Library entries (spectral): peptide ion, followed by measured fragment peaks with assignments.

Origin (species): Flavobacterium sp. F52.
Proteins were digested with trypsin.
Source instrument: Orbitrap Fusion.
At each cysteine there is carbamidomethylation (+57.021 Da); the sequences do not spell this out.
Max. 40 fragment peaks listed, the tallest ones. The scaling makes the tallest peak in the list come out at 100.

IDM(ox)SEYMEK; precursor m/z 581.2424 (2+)
402.162; 12,
407.197; 35 = y3,
467.188; 23 = y7++,
479.140; 13 = int DM(ox)SE,
487.250; 16,
490.289; 33,
492.699; 16 = y8-CH4SO++,
493.200; 16 = y8-CH4SO++ M+1,
524.707; 14 = y8++,
524.782; 15,
531.756; 21,
547.270; 36,
549.244; 22 = precursor-CH4SO++,
570.253; 38 = y4,
572.280; 29,
572.296; 35,
572.315; 44,
572.768; 29,
572.815; 49,
598.359; 13,
601.302; 17,
646.337; 60,
671.367; 20,
699.299; 25 = y5,
758.389; 15,
759.421; 16,
764.361; 24,
772.417; 14,
773.874; 29,
786.334; 79 = y6,
869.368; 20 = y7-CH4SO,
873.465; 31,
886.503; 13,
903.512; 21,
904.396; 18,
933.365; 34 = y7,
984.396; 46 = y8-CH4SO,
1014.540; 16,
1032.551; 13,
1048.392; 100 = y8
Certainty: 0.99

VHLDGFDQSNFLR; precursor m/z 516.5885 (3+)
284.146; 6,
346.135; 7,
373.701; 11 = y6-H2O++,
415.206; 11,
423.194; 6,
431.710; 7 = y7-NH3++,
435.268; 26 = y3,
440.744; 6,
446.134; 7,
451.188; 10,
451.208; 8,
465.242; 12 = b4,
466.251; 10,
499.250; 7,
504.561; 7,
504.919; 7,
511.279; 6,
522.268; 21 = b5,
545.278; 7,
549.315; 46 = y4,
556.266; 8,
619.322; 8 = y5-NH3,
619.789; 7,
636.344; 100 = y5,
641.336; 8 = a6,
643.368; 9,
643.862; 6,
650.631; 6,
669.334; 76 = b6,
700.334; 8,
729.369; 8,
730.348; 11,
747.383; 22 = y6-NH3,
764.397; 8 = y6,
784.362; 23 = b7,
801.387; 9,
844.390; 6,
862.401; 11 = y7-NH3,
879.420; 7 = y7,
886.364; 6
Certainty: 0.99

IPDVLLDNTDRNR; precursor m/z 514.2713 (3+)
312.156; 4 = int PDV,
328.183; 2 = int DVL,
388.193; 20 = y6++,
425.240; 8 = b4,
445.259; 4 = y3,
445.706; 3 = y7++,
446.211; 3 = y7++ M+1,
459.553; 2,
465.228; 2,
476.578; 79 = y12+++,
502.250; 22 = y8++,
502.745; 10,
506.294; 2,
538.323; 2 = b5,
545.269; 2,
558.792; 26 = y9++,
579.317; 4,
579.822; 6,
608.323; 55 = y10++,
609.843; 2,
635.313; 2,
635.861; 4,
644.306; 4 = y5-NH3,
653.352; 2 = int PDVLLD,
656.828; 6 = y11-H2O++,
657.331; 6 = y11-NH3++,
657.852; 2,
658.323; 2,
665.837; 81 = y11++,
673.402; 2,
683.360; 2,
686.381; 4,
705.357; 5 = y12-H2O++,
705.856; 6 = y12-NH3++,
714.363; 100 = y12++,
721.906; 4,
759.349; 3,
775.375; 3 = y6,
848.373; 2,
873.384; 2 = y7-NH3
Certainty: 0.99